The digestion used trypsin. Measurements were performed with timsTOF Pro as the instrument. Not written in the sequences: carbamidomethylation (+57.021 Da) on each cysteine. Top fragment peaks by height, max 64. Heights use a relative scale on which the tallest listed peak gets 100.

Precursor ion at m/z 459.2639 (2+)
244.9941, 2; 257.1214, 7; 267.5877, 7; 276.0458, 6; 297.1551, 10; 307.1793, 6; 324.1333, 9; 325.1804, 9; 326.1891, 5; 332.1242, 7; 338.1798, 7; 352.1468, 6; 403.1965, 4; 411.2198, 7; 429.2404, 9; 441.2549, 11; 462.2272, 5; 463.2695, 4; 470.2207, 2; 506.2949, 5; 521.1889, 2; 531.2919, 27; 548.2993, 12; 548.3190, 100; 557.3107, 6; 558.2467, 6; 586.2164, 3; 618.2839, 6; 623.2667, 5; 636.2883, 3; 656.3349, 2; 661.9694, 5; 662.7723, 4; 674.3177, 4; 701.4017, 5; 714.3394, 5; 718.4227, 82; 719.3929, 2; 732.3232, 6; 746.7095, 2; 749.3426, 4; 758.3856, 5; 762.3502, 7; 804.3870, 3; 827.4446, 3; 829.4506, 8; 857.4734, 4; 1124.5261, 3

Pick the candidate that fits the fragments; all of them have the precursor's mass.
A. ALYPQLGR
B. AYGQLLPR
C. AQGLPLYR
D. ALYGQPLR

C, i.e. AQGLPLYR.

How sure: very strong
Annotation:
338.18,y2
548.32,y4
718.42,y6
257.12,b3
531.29,y4-17
701.40,y6-17
829.45,y7-17